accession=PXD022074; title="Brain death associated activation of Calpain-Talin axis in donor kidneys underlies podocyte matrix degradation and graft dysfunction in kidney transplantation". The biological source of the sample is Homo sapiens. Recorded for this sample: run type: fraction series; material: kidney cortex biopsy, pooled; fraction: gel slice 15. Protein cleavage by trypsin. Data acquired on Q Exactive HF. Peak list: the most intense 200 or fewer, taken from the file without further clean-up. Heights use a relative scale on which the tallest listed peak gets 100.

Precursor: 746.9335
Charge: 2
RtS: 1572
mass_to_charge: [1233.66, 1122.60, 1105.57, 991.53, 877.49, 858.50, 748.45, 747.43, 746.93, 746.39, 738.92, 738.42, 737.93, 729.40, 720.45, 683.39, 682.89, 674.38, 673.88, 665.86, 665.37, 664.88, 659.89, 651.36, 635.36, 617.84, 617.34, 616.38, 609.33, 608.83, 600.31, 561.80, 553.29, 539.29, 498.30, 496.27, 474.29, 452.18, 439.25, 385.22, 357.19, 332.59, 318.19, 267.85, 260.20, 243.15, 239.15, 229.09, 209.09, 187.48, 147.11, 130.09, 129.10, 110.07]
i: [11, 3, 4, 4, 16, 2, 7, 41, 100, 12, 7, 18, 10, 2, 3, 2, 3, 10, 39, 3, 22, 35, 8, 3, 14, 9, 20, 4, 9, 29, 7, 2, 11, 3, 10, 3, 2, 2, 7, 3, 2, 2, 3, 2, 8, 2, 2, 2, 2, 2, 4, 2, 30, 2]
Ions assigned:
147.11,y1 +K
260.20,y2 +L
616.38,y5 +NNK
858.50,y7 +LE
385.22,b3 +VRE
498.30,b4 +I
635.36,b5 +H
877.49,b7 +LE
439.25,b7++
991.53,b8 +N
496.27,b8++
1105.57,b9 +N
553.29,b9++
1233.66,b10 +K
617.34,b10++
673.88,b11++ +L
129.10,y1-H2O
130.09,y1-NH3
239.15,b2-NH3
608.83,b10-NH3++
664.88,b11-H2O++
737.93,prec-H2O++
738.42,prec-NH3++
746.93,prec++
229.09,int. NN
243.15,int. NK
357.19,int. NNK
110.07,immonium H
609.33,b10-NH3++ M+1
617.84,b10++ M+1
665.37,b11-H2O++ M+1
674.38,b11++ M+1
738.92,prec-NH3++ M+1
747.43,prec++ M+1
Suggested sequence: VREIHLENNKLK
Conf.: 99%
Monoisotopic mass: 1491.8522 Da
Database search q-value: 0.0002
Order not fixed by the main ion series: V1-E3, L6-E7